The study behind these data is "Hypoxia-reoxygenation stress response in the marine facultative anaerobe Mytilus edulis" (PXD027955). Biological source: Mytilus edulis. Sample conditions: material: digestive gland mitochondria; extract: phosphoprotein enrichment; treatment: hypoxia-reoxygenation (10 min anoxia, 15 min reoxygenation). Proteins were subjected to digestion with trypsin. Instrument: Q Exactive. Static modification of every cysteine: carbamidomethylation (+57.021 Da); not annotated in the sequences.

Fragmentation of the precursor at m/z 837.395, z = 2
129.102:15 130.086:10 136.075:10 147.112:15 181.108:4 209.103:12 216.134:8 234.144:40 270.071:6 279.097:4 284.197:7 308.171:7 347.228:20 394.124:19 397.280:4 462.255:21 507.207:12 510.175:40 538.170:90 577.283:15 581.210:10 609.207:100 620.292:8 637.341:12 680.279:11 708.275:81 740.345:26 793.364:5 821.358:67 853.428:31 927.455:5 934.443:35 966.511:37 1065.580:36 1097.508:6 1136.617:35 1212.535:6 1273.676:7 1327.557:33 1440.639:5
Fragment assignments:
- y1, 147.112
- y2, 234.144
- y3, 347.228
- y4, 462.255
- y5, 577.283
- y6, 740.345
- y7, 853.428
- y8, 966.511
- y9, 1065.580
- y10, 1136.617
- y11, 1273.676
- y11^2+, 637.341
- b3, 270.071
- b5, 538.170
- b6, 609.207
- b7, 708.275
- b8, 821.358
- b9, 934.443
- b10, 1097.508
- b11, 1212.535
- b12, 1327.557
- b13, 1440.639
- y1-18, 129.102
- y1-17, 130.086
- y2-18, 216.134
- a5, 510.175
- a6, 581.210
- a7, 680.279
- a8, 793.364
- internal-HA-28, 181.108
- internal-HA, 209.103
- internal-YD, 279.097
- internal-AVI, 284.197
- internal-HAV, 308.171
- internal-YDD, 394.124
- internal-AVII, 397.280
- internal-IYDD, 507.207
- imm. Y, 136.075
Rank 1: DN(-17.03)GMHAVIIYDDLSK
Estimated probability: 70%
Also possible: anything else (30%)
Measured neutral mass: 1672.775 Da